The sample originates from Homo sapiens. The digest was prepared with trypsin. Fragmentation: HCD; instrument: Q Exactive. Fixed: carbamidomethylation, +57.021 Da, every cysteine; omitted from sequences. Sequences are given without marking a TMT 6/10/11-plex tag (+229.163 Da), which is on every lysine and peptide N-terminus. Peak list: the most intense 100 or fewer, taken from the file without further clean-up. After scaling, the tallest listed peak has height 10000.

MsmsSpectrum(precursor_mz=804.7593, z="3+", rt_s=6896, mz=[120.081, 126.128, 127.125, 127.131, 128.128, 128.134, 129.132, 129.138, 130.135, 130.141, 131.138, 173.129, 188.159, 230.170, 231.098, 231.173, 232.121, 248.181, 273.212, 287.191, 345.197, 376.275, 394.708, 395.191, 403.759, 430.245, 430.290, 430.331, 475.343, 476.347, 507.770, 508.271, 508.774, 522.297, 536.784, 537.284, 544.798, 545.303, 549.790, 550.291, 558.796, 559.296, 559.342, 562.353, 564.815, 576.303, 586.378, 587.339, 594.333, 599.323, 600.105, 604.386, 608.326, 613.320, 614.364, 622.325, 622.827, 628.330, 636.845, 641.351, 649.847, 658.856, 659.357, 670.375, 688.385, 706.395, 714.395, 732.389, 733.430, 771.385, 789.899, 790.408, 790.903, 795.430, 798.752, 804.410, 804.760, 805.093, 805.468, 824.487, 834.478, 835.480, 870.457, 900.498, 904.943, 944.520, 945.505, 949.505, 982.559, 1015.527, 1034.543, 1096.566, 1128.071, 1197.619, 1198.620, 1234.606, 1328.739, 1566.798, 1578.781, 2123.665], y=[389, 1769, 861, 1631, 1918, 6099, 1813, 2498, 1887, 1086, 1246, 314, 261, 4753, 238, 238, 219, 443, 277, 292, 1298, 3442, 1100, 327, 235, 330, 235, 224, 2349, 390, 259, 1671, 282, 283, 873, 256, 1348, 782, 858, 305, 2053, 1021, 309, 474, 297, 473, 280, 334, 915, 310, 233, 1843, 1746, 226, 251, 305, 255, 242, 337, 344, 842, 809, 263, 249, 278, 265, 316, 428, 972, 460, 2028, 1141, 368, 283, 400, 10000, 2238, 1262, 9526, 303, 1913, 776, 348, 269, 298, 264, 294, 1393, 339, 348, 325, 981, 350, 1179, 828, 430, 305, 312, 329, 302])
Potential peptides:
1. DTRGEVQTVTFDTEEVK	very high
Monoisotopic mass: 2411.2586 Da
Observed mass: 2411.256 Da
Ion assignments:
376.275: y(1)
475.343: y(2)
604.386: y(3)
733.430: y(4)
834.478: y(5)
949.505: y(6)
1096.566: y(7)
1197.619: y(8)
1034.543: y(16)++
345.197: b(1)
394.708: b(5)++
1015.527: b(7)
508.271: b(7)++
558.796: b(8)++
608.326: b(9)++
658.856: b(10)++
732.389: b(11)++
1578.781: b(12)
789.899: b(12)++
904.943: b(14)++
586.378: y(3)-H2O
641.351: b(4)-H2O
771.385: b(5)-NH3
870.457: b(6)-NH3
549.790: b(8)-H2O++
649.847: b(10)-H2O++
798.752: precursor-H2O+++
804.760: precursor+++
231.098: int. TE
120.081: imm(F)
230.170: tag ion
126.128: tag reporter
127.125: tag reporter
127.131: tag reporter
128.128: tag reporter
128.134: tag reporter
129.132: tag reporter
129.138: tag reporter
130.135: tag reporter
130.141: tag reporter
131.138: tag reporter
231.173: tag ion M+1
476.347: y(2) M+1
508.774: b(7)++ M+1
550.291: b(8)-H2O++ M+1
559.296: b(8)++ M+1
659.357: b(10)++ M+1
805.093: precursor+++ M+1
835.480: y(5) M+1
1198.620: y(8) M+1